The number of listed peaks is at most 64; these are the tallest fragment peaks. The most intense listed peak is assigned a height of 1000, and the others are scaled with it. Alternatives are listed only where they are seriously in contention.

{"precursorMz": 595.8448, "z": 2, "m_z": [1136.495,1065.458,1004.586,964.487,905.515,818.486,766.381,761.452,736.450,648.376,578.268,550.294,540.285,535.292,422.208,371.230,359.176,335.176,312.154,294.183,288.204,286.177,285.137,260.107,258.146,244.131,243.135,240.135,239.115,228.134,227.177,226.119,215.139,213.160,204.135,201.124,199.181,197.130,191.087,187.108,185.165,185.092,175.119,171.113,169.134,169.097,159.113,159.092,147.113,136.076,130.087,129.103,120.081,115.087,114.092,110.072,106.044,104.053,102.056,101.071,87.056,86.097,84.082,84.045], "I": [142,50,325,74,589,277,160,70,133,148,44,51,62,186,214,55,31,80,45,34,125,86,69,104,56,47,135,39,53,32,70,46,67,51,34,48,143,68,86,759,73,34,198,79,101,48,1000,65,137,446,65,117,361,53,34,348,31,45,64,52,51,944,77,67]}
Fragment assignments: 147.113 [y1 +K], 335.176 [y3 +GM], 422.208 [y4 +S], 535.292 [y5 +L], 648.376 [y6 +I], 818.486 [y8 +GL], 905.515 [y9 +S], 1004.586 [y10 +V], 187.108 [b2 +SV], 286.177 [b3 +V], 129.103 [y1-18], 130.087 [y1-17], 169.097 [b2-18], 159.113 [a2], 171.113 [int GL], 199.181 [int LI-28], 201.124 [int LS], 226.119 [int VSG-18], 227.177 [int LI], 240.135 [int SGL-18], 244.131 [int VSG], 258.146 [int SGL], 371.230 [int SGLI], 84.082 [immonium K-17], 86.097 [immonium L/I], 104.053 [immonium M]
ID: SVVSGLILSGMK, confident, 99%
Modifications: none
Monoisotopic mass: 1189.6740 Da
Precursor error: +0.8 ppm
Matched intensity: 61%
Backbone bonds with an ion: 8 of 11
Source protein: Arginine decarboxylase (speA, A0ABY3ZH06)
Position in protein: 119-130
Order taken from the database: S1-V2, G5-L6, G10-M11

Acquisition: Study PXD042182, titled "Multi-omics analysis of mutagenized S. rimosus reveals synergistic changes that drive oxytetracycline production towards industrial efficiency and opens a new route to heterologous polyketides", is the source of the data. The sample is from Streptomyces rimosus subsp. rimosus. Sample conditions: material: cells. Proteins were digested with trypsin. Note that the instrument was Q Exactive HF. Where isotope peaks gave a fragment's charge, it was converted to its singly charged m/z.